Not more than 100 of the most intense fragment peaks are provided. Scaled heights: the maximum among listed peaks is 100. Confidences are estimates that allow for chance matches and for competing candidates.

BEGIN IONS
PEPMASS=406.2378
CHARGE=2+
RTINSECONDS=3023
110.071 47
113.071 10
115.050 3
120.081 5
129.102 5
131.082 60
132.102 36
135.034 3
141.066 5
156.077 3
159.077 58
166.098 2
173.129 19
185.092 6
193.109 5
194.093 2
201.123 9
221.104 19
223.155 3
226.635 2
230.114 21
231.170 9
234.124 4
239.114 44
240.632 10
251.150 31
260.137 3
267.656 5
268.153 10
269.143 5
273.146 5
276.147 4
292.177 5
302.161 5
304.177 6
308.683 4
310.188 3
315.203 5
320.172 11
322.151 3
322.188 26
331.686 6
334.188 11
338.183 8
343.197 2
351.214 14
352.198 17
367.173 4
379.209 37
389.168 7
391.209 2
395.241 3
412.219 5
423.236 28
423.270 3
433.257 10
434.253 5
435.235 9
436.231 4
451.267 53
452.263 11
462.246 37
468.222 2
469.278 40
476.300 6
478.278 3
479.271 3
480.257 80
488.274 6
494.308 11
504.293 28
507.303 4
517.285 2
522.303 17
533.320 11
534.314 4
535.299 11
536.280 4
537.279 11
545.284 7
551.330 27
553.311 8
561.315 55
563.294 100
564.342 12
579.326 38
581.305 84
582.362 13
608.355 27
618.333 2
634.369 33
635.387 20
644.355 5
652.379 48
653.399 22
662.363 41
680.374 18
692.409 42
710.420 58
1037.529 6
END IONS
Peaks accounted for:
- 132.10: y1 +L
- 231.17: y2 +V
- 469.28: y4 +HT
- 582.36: y5 +I
- 653.40: y6 +A
- 710.42: y7 +G
- 159.08: b2 +TG
- 230.11: b3 +A
- 343.20: b4 +I
- 480.26: b5 +H
- 240.63: b5++
- 581.31: b6 +T
- 680.37: b7 +V
- 451.27: y4-H2O
- 635.39: y6-H2O
- 692.41: y7-H2O
- 141.07: b2-H2O
- 462.25: b5-H2O
- 563.29: b6-H2O
- 662.36: b7-H2O
- 331.69: b7-H2O++
- 131.08: a2
- 315.20: a4
- 452.26: a5
- 553.31: a6
- 652.38: a7
- 173.13: int(TV-CO)
- 201.12: int(TV)
- 221.10: int(HT-H2O)
- 223.16: int(IH-CO)
- 239.11: int(HT)
- 251.15: int(IH)
- 320.17: int(HTV-H2O)
- 322.19: int(AIH)
- 334.19: int(IHT-H2O)
- 338.18: int(HTV)
- 352.20: int(IHT)
- 379.21: int(GAIH)
- 423.24: int(AIHT)
- 110.07: H immonium
Peptide call: TGAIHTVL, probability 99%
PTMs: none
Formula: C36H62N10O11
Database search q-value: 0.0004
Stretches of unproven order: none

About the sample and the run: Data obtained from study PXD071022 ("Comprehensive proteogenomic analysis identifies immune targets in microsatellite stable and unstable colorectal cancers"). Organism: Homo sapiens. Conditions of this sample: material: primary tumor tissue (colon); clinical group: colorectal adenocarcinoma; extract: HLA class I peptides (W6/32 immunoprecipitation). These peptides were analyzed without prior protease digestion. The spectra were recorded on Orbitrap Ascend.